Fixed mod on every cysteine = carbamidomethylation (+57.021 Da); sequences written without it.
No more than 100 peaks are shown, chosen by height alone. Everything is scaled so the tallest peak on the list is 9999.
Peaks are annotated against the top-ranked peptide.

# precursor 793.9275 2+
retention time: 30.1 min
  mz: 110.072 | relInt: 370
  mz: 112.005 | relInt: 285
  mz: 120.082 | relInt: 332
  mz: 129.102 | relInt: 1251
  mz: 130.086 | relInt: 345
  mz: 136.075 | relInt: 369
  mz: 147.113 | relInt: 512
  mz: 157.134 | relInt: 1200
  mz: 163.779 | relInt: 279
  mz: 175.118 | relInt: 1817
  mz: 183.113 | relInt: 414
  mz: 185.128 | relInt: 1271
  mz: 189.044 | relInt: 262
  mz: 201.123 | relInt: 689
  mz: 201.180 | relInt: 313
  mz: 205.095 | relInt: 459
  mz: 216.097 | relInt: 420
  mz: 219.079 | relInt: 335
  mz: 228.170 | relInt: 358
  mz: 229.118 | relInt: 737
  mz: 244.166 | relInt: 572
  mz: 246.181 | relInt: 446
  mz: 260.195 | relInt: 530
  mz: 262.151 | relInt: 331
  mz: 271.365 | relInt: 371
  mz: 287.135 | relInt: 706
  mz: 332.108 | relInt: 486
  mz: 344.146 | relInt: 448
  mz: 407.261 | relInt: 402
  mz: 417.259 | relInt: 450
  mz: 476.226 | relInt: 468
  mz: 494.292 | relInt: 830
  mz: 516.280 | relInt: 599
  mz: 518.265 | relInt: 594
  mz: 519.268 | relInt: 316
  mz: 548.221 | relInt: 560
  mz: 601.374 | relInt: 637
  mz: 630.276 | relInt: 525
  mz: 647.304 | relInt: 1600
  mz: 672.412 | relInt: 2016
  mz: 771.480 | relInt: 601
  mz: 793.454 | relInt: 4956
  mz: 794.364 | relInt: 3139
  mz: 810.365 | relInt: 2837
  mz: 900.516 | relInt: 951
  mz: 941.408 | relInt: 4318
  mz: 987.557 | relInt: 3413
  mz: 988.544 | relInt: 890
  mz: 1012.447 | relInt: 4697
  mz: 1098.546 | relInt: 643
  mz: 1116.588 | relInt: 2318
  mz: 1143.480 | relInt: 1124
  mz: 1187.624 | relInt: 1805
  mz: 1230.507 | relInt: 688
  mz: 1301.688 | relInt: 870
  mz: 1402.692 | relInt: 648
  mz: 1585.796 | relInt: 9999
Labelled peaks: 147.113 y1 +K, 417.259 y3 +NR, 601.374 y5 +AL, 672.412 y6 +A, 771.480 y7 +V, 900.516 y8 +E, 987.557 y9 +S, 494.292 y9++, 1116.588 y10 +E, 1187.624 y11 +A, 1301.688 y12 +N, 185.128 b2 +AL, 129.102 y1-H2O, 130.086 y1-NH3, 157.134 a2, 287.135 int TNA
Peptide call: ALTNAESEVAALNRK (prob. 99%)
Elemental formula: C66H115N21O24
Calculated monoisotopic mass: 1585.8424 Da
From protein: Tropomyosin-1 (408414, A0A7M7GLV1)
Location: 77-91
Species: Apis mellifera
Measured neutral mass: 1585.840 Da
Stretches of unproven order: A1-L2, A11-L12, N13-R14
Likely interfering peptide: LDESMAMYEQSQR (2+, m/z 794.34): 175.118 y1, 229.118 b2, 518.265 y4, 647.304 y5, 810.365 y6, 941.408 y7, 1012.447 y8

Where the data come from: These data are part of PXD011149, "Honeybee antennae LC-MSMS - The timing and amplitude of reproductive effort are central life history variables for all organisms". Organism of origin: Apis mellifera. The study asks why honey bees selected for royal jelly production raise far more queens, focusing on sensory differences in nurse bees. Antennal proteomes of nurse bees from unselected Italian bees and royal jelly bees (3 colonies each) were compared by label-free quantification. Digestion of the proteins employed trypsin. The experiment used Q Exactive as its mass spectrometer.